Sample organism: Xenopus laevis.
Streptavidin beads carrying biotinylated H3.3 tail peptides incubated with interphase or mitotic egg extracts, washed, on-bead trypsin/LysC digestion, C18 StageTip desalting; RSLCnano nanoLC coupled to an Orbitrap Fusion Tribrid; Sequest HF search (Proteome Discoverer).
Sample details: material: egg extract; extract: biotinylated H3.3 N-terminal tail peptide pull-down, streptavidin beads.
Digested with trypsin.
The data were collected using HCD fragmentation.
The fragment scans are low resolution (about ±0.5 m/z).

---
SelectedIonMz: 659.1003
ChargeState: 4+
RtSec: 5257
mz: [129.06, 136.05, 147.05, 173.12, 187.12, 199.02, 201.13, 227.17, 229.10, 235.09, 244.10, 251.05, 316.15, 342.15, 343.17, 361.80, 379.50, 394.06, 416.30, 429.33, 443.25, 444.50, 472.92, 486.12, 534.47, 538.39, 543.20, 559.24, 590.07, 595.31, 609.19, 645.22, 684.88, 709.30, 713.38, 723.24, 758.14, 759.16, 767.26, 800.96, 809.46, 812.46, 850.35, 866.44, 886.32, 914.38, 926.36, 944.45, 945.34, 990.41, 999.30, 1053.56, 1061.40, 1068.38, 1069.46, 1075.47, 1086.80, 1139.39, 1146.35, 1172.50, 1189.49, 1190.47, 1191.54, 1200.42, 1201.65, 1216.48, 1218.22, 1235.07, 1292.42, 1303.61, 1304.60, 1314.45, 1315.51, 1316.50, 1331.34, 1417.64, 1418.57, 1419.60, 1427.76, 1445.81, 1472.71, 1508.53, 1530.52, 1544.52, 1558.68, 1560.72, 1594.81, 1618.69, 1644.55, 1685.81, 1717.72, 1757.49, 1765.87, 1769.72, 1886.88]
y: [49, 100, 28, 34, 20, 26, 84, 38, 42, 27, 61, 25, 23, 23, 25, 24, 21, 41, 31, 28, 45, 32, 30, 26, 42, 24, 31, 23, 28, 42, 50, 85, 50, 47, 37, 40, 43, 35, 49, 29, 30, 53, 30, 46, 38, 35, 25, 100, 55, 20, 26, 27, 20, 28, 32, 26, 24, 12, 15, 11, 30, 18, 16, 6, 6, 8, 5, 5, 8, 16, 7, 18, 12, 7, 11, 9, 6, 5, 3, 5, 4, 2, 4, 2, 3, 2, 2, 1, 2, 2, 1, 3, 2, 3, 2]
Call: QTIPHYYLSIDINMGEITQLRK
Probability: 0.99
PTMs: none
Elemental formula: C118H189N31O35S
Calculated mass: 2632.3683 Da
Mass error: +1.4 ppm
Explained intensity: 45%
Bonds covered: 13 of 21
Observed mass: 2632.372 Da
Order not fixed by the main ion series: Q1-I3, P4-Y7, G15-E16, T18-Q19, L20-R21
Peaks accounted for:
  136.05 immonium Y
  944.45 y(8)
  645.22 y(5)
  945.34 y(8) iso1
  609.19 b(10)²⁺
  129.06 y(1)-H2O
  709.30 y(12)²⁺
  866.44 y(15)²⁺
  758.14 y(6)
  595.31 y(10)²⁺
  723.24 b(12)²⁺ or b(6)-NH3
  416.30 y(3)
  1189.49 y(10)
  809.46 y(14)²⁺
  472.92 y(8)²⁺
  147.05 y(1)
  1075.47 y(9)
  999.30 b(8)-NH3
  926.36 y(8)-H2O
  343.17 b(3)
  538.39 y(9)²⁺
  559.24 b(5)-H2O
  379.50 y(6)²⁺
  1190.47 y(10) iso1
  1314.45 b(11)-NH3
  1146.35 y(19)²⁺
  1315.51 b(11)-NH3 iso1
  1172.50 y(10)-NH3
  1331.34 b(11)
  1417.64 y(12)
  1216.48 b(10)
  1418.57 y(12) iso1
  1235.07 b(21)-H2O²⁺
  1530.52 y(13)
  1558.68 b(13)